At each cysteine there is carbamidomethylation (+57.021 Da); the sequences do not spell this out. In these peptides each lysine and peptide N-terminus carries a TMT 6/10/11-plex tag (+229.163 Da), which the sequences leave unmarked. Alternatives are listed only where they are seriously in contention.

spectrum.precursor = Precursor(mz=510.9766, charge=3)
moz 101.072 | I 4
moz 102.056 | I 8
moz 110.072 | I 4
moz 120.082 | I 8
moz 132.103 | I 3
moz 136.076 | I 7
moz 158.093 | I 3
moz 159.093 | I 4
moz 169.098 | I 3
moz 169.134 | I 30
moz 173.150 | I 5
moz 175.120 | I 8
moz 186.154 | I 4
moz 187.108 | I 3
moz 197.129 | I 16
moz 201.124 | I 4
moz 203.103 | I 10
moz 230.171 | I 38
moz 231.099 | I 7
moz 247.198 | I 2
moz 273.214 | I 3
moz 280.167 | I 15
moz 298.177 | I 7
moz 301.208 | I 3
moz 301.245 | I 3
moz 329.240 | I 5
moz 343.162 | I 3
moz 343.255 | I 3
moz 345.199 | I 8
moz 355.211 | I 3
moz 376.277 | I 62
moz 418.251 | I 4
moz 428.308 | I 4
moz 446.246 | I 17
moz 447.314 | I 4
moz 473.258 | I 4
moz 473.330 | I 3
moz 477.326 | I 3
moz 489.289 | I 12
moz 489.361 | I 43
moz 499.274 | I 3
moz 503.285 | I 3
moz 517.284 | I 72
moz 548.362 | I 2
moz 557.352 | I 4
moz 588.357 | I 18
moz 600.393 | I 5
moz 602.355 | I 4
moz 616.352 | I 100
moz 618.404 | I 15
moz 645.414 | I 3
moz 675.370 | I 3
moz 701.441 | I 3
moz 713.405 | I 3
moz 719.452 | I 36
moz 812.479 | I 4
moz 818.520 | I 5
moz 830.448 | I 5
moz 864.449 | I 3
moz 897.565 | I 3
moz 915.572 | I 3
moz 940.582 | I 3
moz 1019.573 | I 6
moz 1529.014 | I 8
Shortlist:
1) DTAVPVTELK | 99%
Mods: only the fixed ones
Formula: C63[13C]8H121N13[15N]2O21
Theoretical neutral mass: 1529.9071 Da
Error: +0.6 ppm
Share of listed intensity explained: 80%
Bonds covered: 9 of 9
Taxon: Cupriavidus necator
Observed mass: 1529.908 Da
Order not fixed by the main ion series: none
Identified fragments: immonium E (102.056), VP-CO internal (169.134), VP internal (197.129), VT internal (201.124), TE-CO internal (203.103), tag ion (230.171), TE internal (231.099), PVT-H2O internal (280.167), PVT internal (298.177), b1 (345.199), y1 (376.277), a2 (418.251), b2 (446.246), a3 (489.289), y2 (489.361), b3-H2O (499.274), b3 (517.284), a4 (588.357), y3-H2O (600.393), b4 (616.352), y3 (618.404), y4-H2O (701.441), b5 (713.405), y4 (719.452), b6 (812.479), y5 (818.520), y6-H2O (897.565), y6 (915.572)

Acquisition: organism=Cupriavidus necator H16. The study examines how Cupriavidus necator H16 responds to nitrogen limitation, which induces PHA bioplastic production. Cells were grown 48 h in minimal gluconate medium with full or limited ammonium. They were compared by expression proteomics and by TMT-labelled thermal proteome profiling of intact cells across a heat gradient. Sample conditions: strain: H16; material: cells. Proteolysis: trypsin. Instrument | Q Exactive. The peak lists were processed by MaxQuant, which moves fragments of known charge to their 1+ m/z.